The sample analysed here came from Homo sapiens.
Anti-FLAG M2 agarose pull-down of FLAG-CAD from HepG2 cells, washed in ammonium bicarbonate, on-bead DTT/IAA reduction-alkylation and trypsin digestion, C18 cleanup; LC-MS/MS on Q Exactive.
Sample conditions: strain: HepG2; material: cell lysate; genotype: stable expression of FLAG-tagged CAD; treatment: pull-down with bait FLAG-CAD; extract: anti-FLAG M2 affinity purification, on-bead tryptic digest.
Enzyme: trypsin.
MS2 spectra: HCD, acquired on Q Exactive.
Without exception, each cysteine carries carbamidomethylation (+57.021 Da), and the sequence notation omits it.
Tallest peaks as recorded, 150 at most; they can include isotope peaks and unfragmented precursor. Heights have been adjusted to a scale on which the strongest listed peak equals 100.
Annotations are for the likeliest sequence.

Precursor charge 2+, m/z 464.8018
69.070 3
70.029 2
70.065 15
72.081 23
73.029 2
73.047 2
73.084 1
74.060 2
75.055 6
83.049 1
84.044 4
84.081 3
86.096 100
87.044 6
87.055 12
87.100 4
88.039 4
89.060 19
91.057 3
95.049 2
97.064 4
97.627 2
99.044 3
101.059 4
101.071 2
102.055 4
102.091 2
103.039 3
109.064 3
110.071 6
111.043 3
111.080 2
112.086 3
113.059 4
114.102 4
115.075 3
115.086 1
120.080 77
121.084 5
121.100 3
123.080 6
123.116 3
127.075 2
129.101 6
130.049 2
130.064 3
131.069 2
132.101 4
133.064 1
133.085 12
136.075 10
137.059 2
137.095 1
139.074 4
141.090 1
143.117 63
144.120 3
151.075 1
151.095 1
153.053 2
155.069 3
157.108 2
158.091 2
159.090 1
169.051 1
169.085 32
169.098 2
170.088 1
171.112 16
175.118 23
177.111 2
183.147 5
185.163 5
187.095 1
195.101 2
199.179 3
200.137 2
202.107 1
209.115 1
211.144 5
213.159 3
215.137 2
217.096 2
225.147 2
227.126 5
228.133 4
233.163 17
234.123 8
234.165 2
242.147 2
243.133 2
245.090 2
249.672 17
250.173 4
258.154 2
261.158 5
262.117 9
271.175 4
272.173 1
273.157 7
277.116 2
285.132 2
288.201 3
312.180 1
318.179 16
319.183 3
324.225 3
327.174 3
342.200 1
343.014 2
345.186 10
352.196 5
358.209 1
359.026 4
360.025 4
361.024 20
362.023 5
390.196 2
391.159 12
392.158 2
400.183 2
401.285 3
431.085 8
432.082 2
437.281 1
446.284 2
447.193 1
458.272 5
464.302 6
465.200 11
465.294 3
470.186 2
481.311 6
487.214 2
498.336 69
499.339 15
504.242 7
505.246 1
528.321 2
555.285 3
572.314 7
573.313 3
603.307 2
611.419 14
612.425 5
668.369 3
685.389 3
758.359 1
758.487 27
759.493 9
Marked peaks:
175.118: y1
288.201: y2
401.285: y3
498.336: y4
249.672: y4(2+)
611.419: y5
758.487: y6
171.112: b2
318.179: b3
157.108: y1-H2O
158.091: y1-NH3
271.175: y2-NH3
481.311: y4-NH3
143.117: a2
183.147: internal LP-CO
211.144: internal LP
233.163: internal IF-CO
261.158: internal IF
324.225: internal LPI
358.209: internal FLP
70.065: imm(P)
86.096: imm(L/I)
112.086: imm(R-NH3)
120.080: imm(F)
87.100: imm(L/I) M+1
121.084: imm(F) M+1
144.120: a2 M+1
234.165: internal IF-CO M+1
250.173: y4(2+) M+1
319.183: b3 M+1
499.339: y4 M+1
612.425: y5 M+1
759.493: y6 M+1
Leading candidate: GIFLPILR
Certainty: 0.99
Also possible: -
PTMs: none; Explained intensity: 53%; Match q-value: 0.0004; From protein: DNA replication licensing factor MCM7 (MCM7, P33993); Location: 275-282; Taxon: Homo sapiens; Residues the ladder does not order: G1-I2